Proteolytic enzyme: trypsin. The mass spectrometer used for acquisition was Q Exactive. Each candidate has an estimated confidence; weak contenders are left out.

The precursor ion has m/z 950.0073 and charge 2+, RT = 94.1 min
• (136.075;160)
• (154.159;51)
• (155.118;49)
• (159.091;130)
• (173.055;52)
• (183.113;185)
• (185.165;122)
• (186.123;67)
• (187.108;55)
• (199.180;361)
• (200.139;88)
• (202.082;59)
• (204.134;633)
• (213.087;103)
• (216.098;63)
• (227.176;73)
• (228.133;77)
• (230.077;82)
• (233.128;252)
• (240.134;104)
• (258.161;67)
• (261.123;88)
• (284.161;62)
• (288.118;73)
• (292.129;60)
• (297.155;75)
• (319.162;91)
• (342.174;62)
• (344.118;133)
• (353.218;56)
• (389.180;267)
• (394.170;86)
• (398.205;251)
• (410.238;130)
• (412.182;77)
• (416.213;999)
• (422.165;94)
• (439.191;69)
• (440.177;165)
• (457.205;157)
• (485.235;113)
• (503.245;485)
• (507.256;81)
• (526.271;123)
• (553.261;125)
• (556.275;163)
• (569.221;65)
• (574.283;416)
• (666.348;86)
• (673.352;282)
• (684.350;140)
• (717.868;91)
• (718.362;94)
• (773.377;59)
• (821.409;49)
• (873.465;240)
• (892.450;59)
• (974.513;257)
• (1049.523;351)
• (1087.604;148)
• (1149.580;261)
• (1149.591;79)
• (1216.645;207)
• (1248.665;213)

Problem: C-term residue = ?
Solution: Lysine, i.e. K.

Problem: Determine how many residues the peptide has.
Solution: Its length is 19 residues.

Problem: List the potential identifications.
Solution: ILDGGNIELTSLVASPDGK
Estimated probability: 99%

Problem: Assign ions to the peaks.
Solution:
y4 416.213
y2 204.134
y5 503.245
y6 574.283
a2 199.180
y7 673.352
y10 974.513
y4-H2O 398.205
y9 873.465
y12 1216.645
y6-H2O 556.275
y11 1087.604
int. DGGN 344.118
b6-NH3 553.261
y5-H2O 485.235
int. PD 213.087
y3 319.162
int. NI-CO 200.139
b7-NH3 666.348
int. DGG 230.077
int. NI 228.133
b2 227.176
y2-H2O 186.123
y2-NH3 187.108
int. DG 173.055

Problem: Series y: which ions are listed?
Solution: y2, y3, y4, y5, y6, y7, y9, y10, y11 and y12.

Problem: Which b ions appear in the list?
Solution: b2.

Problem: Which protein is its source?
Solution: Porphobilinogen deaminase (hemC, A0A0B6AGN1), residues 251 to 269.